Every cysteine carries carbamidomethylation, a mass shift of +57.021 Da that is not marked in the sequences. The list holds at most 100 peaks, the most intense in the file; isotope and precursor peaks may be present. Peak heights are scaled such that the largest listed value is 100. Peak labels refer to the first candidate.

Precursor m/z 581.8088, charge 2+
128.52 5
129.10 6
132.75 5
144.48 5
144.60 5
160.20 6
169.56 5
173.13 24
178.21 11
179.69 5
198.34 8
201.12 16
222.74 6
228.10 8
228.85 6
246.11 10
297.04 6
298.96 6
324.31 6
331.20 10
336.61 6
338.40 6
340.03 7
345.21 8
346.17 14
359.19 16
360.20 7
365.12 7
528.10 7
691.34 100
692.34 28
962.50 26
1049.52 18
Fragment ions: 691.34 (y6); 346.17 (y6²⁺); 962.50 (y9); 1049.52 (y10); 201.12 (b2); 359.19 (b4); 129.10 (y1-H2O); 173.13 (a2); 331.20 (a4); 228.10 (internal SSA-H2O); 246.11 (internal SSA); 360.20 (b4 iso1); 692.34 (y6 iso1)
Proposed peptide: ISSAIPSSWSK (high, 90%)
Mods: none; Molecular formula: C52H83N13O17; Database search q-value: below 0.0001; From protein: Leucine-rich repeat-containing protein, typical subtype (Fjoh_3247, A5FEV4); Species: Flavobacterium johnsoniae

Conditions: Derived from Flavobacterium johnsoniae UW101. Recorded for this sample: strain: UW101; extract: SDS-PAGE gel bands, trypsin digest. Cleaved with trypsin. Instrument for these spectra: Orbitrap Fusion Lumos.